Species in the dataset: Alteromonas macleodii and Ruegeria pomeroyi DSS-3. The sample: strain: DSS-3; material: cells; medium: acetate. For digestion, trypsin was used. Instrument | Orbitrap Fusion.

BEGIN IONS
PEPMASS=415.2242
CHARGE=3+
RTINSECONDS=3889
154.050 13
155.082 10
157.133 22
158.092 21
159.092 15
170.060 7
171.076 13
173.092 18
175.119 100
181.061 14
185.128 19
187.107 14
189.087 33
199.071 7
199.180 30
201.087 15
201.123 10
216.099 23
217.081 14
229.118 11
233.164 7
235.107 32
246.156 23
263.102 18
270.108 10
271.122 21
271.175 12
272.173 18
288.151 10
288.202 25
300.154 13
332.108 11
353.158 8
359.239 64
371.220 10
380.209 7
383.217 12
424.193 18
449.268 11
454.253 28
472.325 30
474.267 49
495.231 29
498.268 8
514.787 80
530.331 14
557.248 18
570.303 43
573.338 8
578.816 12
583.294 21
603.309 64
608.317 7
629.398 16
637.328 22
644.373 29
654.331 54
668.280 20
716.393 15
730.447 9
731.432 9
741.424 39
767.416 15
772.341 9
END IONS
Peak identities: 175.119 = y1 +R | 246.156 = y2 +A | 359.239 = y3 +L | 472.325 = y4 +L | 644.373 = y6 +GD | 741.424 = y7 +P | 371.220 = y7^2+ | 449.268 = y8^2+ +R | 514.787 = y9^2+ +M | 578.816 = y10^2+ +Q | 216.099 = b2 +SQ | 772.341 = b7 | 158.092 = y1-NH3 | 570.303 = y10-NH3^2+ | 199.071 = b2-NH3 | 270.108 = internal PGD
Best match: SQMRPGDLLAR (0.99)
Elemental formula: C51H90N18O16S
Error: +0.4 ppm
Matched intensity: 37%
Cleavages seen: 9 of 10
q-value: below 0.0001
Protein: diguanylate cyclase (SPO2753, Q5LPU6)
Location: 357-367
Measured neutral mass: 1242.651 Da
Residues whose order the peaks leave open: G6-D7
Likely co-fragmented peptide: SEDFIAEAAHR (3+, m/z 415.87): 217.081 = b2 | 332.108 = b3 | 383.217 = y3 | 454.253 = y4 | 583.294 = y5 | 654.331 = y6 | 767.416 = y7